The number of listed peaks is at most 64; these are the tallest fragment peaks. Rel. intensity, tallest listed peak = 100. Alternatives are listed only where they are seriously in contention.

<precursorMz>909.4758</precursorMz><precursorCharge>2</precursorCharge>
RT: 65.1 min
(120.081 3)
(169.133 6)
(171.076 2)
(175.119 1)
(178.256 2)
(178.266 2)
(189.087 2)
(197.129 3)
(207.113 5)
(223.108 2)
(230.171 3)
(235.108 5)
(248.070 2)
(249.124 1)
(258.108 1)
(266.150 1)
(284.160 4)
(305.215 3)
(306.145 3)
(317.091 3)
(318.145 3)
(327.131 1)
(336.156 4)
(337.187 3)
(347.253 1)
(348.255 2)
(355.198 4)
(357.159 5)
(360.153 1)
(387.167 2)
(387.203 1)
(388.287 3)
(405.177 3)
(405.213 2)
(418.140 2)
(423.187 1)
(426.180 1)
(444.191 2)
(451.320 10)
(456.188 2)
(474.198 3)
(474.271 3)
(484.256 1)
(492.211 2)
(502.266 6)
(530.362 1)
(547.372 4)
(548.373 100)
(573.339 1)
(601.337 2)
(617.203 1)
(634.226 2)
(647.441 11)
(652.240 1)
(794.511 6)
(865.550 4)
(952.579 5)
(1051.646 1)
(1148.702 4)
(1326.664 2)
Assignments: 451.320 is y1 +K(tmtpro) | 548.373 is y2 +P | 647.441 is y3 +V | 794.511 is y4 +F | 865.550 is y5 +A | 952.579 is y6 +S | 1051.646 is y7 +V | 1148.702 is y8 +P | 235.108 is b2 +SF | 336.156 is b3 +T | 423.187 is b4 +S | 530.362 is y2-H2O | 318.145 is b3-H2O | 405.177 is b4-H2O | 492.211 is b5-H2O | 652.240 is b6-H2O | 207.113 is a2 | 169.133 is int. PV-CO | 171.076 is int. TS-H2O | 189.087 is int. TS | 197.129 is int. PV | 248.070 is int. SC(cam) | 249.124 is int. FT | 266.150 is int. PVS-H2O | 284.160 is int. PVS | 306.145 is int. SAF | 355.198 is int. PVSA | 357.159 is int. C(cam)PV | 405.213 is int. VSAF | 444.191 is int. SC(cam)PV | 502.266 is int. PVSAF | 601.337 is int. PVSAFV | 120.081 is imm(F) | 305.215 is whole tag
Sequence: SFTSSC(cam)PVSAFVPK(tmtpro)
Chance of being right: 99%
Close rivals: -
Mods: carbamidomethylation on C6 and a TMTpro tag on K14; Calculated monoisotopic mass: 1816.9354 Da; Share of listed intensity explained: 81%; Backbone bonds with an ion: 11 of 13; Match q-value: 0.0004; Order taken from the database: S1-F2, S5-C6

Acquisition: Species of origin: Mus musculus. Sample details: material: heart. Peptides were generated by digestion with trypsin. Instrument = Orbitrap Fusion Lumos; fragmentation = HCD.